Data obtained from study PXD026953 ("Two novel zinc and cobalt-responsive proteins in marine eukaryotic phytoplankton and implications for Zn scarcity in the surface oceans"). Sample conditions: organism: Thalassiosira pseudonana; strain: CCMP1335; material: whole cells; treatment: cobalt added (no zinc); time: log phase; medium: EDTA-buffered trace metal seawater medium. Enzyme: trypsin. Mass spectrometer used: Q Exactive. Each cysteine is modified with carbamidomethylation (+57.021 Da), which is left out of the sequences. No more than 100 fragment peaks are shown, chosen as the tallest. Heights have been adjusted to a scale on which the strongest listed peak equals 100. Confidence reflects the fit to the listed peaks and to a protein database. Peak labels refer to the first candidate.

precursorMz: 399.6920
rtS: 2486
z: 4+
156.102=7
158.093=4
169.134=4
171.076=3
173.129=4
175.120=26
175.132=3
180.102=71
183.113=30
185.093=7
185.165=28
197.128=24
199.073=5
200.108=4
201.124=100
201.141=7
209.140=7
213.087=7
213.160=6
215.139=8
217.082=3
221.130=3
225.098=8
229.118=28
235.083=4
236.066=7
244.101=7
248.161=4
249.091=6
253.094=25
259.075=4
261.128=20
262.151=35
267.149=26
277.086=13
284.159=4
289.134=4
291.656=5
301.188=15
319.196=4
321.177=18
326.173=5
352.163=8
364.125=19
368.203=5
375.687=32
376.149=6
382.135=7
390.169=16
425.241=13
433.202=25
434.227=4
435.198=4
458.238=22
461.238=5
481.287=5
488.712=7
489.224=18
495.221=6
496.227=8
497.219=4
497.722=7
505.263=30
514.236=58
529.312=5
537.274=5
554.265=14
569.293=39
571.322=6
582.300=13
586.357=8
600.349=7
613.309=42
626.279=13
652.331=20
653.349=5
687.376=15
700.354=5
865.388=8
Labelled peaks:
- 175.120: y1
- 262.151: y2
- 200.108: y3(2+)
- 514.236: y4
- 613.309: y5
- 375.687: y6(2+)
- 865.388: y7
- 433.202: y7(2+)
- 289.134: y7(3+)
- 497.722: y8(2+)
- 554.265: y9(2+)
- 261.128: b2
- 390.169: b3
- 158.093: y1-NH3
- 496.227: y4-H2O
- 497.219: y4-NH3
- 488.712: y8-H2O(2+)
- 197.128: b2-CH4SO
- 326.173: b3-CH4SO
- 425.241: b4-CH4SO
- 352.163: internal-DHV
- 364.125: internal-EDH-H2O
- 382.135: internal-EDH
- 489.224: internal-HVDH
- 495.221: internal-LEDH
Candidate sequences:
1) LM(ox)EVLEDHVDHSR	0.99
Mods: oxidation on M2
Error: -1.3 ppm
Matched intensity: 37%
From protein: Clathrin heavy chain (CHC, B8C8U9)
Neutral mass: 1594.739 Da